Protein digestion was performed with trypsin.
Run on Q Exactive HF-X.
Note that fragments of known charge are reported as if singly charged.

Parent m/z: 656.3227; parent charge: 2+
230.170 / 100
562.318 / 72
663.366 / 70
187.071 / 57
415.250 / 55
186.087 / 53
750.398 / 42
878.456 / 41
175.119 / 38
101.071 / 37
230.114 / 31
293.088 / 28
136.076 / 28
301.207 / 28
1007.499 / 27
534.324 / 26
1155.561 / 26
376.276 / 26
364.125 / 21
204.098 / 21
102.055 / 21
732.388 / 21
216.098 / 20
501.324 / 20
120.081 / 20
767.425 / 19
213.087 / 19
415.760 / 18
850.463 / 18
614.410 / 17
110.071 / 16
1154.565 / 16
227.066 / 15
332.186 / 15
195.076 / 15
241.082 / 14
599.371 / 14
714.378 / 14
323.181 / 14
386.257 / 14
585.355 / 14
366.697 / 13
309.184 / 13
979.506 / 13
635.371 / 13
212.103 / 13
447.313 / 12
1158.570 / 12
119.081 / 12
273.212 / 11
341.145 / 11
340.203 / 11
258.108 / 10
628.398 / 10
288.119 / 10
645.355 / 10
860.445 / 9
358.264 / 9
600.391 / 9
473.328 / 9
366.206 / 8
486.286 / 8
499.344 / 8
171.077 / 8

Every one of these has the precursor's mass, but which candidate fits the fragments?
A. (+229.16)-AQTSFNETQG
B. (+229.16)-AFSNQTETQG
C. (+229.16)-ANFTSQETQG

C - (+229.16)-ANFTSQETQG.

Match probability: 99%
Annotated peaks:
101.071,imm Q
102.055,imm E
120.081,imm F
186.087,y2-H2O
187.071,y2-NH3
204.098,y2
230.170,tag ion
273.212,a1
288.119,y3-NH3
301.207,b1
415.250,b2
534.324,a3
562.318,b3
635.371,a4
645.355,b4-H2O
663.366,b4
732.388,b5-H2O
750.398,b5
850.463,a6
860.445,b6-H2O
878.456,b6
979.506,a7
1007.499,b7